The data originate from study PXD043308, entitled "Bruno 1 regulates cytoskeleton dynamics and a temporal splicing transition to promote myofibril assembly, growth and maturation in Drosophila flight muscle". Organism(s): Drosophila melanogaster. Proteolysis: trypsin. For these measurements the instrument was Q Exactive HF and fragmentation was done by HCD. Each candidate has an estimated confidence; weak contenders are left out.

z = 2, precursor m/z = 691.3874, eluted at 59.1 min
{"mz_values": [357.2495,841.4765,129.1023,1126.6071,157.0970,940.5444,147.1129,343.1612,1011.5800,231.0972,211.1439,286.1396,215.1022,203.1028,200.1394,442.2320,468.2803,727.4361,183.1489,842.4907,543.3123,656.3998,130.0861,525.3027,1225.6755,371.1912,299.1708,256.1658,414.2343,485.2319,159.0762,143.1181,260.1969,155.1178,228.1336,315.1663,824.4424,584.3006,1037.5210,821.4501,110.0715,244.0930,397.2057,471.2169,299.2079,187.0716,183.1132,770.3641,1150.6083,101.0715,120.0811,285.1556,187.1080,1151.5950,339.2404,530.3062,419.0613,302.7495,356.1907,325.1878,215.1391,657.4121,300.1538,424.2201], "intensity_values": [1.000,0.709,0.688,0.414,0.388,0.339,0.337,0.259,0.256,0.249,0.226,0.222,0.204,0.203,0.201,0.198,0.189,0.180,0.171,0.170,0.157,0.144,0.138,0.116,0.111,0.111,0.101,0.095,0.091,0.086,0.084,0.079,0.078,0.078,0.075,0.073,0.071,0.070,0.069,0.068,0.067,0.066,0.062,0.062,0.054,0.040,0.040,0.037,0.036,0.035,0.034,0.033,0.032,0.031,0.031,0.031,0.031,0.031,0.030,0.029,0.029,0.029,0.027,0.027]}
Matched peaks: a2 129.1023; y1-NH3 130.0861; y1 147.1129; b2 157.0970; internal DA-CO 159.0762; internal PI-CO 183.1489; internal DA 187.0716; internal VD-CO 187.1080; internal PI 211.1439; internal VD 215.1022; b3 256.1658; y2 260.1969; internal AVN 285.1556; internal VDA 286.1396; internal NAL 299.1708; internal LE(cam) 300.1538; y3-H2O 339.2404; internal AVNA 356.1907; y3 357.2495; b4 371.1912; internal LE(cam)P 397.2057; a5 414.2343; b5-H2O 424.2201; b5 442.2320; internal NALE(cam) 485.2319; y4-H2O 525.3027; y4 543.3123; y5 656.3998; y6 727.4361; b9-H2O 821.4501; y7-NH3 824.4424; y7 841.4765; y8 940.5444; y9 1011.5800; y10 1126.6071; y11 1225.6755
First choice: GVVDAVNALE(cam)PIK
Estimated confidence: 0.90
Mods: carbamidomethylation on E10
Molecular formula: C61H104N16O20
Monoisotopic mass: 1380.7613 Da
Intensity explained: 75%
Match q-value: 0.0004
From protein: Glutathione S-transferase S1 (GstS1, P41043)
Species: Drosophila melanogaster
Neutral mass: 1380.760 Da
Order taken from the database: G1-V2